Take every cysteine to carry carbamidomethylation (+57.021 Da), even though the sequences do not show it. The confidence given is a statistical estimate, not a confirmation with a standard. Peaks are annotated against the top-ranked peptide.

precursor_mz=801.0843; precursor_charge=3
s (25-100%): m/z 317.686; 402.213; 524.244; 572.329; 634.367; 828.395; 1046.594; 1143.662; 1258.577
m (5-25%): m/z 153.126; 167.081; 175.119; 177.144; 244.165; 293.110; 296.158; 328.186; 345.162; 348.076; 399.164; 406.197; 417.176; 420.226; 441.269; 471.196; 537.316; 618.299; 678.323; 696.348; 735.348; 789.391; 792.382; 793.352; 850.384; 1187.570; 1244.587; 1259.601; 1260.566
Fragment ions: y1 at 175.119, int(PPT) at 296.158, y6++ at 317.686, int(PWD) at 399.164, b5 at 524.244, y5 at 537.316, y11++ at 572.329, y6 at 634.367, b13++ at 678.323, b8 at 789.391, y10 at 1046.594, y11 at 1143.662, b11 at 1187.570, b12 at 1258.577
Leading candidate: SADHLPPAPWDAPPTTLPPPPAR
Certainty: 0.90
Mods: none; Theoretical neutral mass: 2400.2226 Da; Intensity explained: 58%; Cleavages seen: 8 of 22; Protein: TOM1-like protein 2 (A0A1P8SF07); Stretches of unproven order: S1-L5, P6-A8, P9-D11, P14-L17, P19-A22

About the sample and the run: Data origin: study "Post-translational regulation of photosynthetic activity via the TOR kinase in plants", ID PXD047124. Sample organism: Nicotiana benthamiana. Conditions of this sample: material: leaf; treatment: biotin labelling; extract: streptavidin enrichment of biotinylated proteins. Proteolysis was carried out with trypsin. The mass spectrometer used was Q Exactive, with HCD as the fragmentation method.